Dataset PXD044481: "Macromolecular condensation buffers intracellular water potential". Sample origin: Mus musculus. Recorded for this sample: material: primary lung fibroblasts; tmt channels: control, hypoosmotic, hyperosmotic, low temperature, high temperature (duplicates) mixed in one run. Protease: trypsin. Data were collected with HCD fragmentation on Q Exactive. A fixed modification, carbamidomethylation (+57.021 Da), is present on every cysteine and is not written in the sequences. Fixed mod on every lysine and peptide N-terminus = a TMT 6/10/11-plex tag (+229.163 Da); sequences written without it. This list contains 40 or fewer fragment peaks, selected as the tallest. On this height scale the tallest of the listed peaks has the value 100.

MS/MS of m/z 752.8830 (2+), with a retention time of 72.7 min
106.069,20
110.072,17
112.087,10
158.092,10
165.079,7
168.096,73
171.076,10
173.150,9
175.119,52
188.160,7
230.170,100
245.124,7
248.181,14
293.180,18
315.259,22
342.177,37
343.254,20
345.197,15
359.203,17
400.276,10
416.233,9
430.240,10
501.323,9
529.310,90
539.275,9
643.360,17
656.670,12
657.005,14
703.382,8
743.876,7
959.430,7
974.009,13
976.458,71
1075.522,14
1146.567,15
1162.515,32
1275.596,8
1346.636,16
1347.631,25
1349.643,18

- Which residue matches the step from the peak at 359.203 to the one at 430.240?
  Peak-to-peak difference 71.037; matches alanine (A), residue mass 71.037.

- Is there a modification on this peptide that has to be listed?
  None.

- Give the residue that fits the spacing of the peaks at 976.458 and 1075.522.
  The distance between the peaks is 99.064, which fits the residue mass of valine (V), 99.068.

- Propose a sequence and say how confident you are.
  IGENMSDVAPSR (near certain)

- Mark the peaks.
  112.087 imm(R-NH3) | 158.092 y1-NH3 | 175.119 y1 | 230.170 tag ion | 245.124 y2-NH3 | 315.259 a1 | 342.177 y3-NH3 | 343.254 b1 | 359.203 y3 | 400.276 b2 | 430.240 y4 | 501.323 a3 | 643.360 b4 | 743.876 p-H2O^2 | 959.430 b7-NH3 | 976.458 b7 | 1075.522 b8 | 1146.567 b9 | 1162.515 y11

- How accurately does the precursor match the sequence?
  By calculation the m/z is 752.8850, which means an error of -2.6 ppm.

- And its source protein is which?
  Gamma-tubulin complex component 6 (Tubgcp6, G5E8P0), residues 1105 to 1116.

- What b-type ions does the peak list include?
  b1, b2, b4, b7, b8 and b9.

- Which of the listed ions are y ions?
  y1, y3, y4 and y11.